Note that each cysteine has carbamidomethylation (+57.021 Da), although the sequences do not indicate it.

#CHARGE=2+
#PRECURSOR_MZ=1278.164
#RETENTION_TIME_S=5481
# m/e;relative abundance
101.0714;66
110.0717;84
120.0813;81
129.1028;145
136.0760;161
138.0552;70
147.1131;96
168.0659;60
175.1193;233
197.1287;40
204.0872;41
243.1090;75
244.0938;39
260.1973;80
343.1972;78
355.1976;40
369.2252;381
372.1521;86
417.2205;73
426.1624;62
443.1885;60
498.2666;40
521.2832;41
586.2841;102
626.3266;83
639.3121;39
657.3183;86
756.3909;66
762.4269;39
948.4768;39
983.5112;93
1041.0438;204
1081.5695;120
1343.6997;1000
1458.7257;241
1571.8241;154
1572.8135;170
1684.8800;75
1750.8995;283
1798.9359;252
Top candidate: TIQNEAVNLLDPGSSYLLQEPPR with an M+1 precursor (90%)
Modifications: none; Calculated monoisotopic mass: 2553.3075 Da; Protein: PRKC apoptosis WT1 regulator protein (PAWR, Q96IZ0)
Fragment assignments: immonium Q (101.0714), immonium Y (136.0760), y1 (175.1193), b2-H2O (197.1287), int QN (243.1090), int NE (244.0938), b3 (343.1972), y3 (369.2252), int QNE (372.1521), int QNEA (443.1885), y4 (498.2666), b5 (586.2841), y5 (626.3266), b6-H2O (639.3121), b6 (657.3183), b7 (756.3909), b9 (983.5112), y12 (1343.6997), y13 (1458.7257), y14 (1571.8241), y15 (1684.8800), y16 (1798.9359)

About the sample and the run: Sample organism: Homo sapiens. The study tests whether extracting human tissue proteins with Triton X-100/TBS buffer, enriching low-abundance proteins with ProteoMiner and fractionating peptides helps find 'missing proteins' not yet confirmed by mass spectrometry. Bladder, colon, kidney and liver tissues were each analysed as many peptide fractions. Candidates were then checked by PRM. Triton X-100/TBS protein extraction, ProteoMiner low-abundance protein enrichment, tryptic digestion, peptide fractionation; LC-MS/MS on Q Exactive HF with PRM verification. Experimental condition: material: bladder tissue; method: LC-MS/MS, Q Exactive HF. Fragmented by HCD.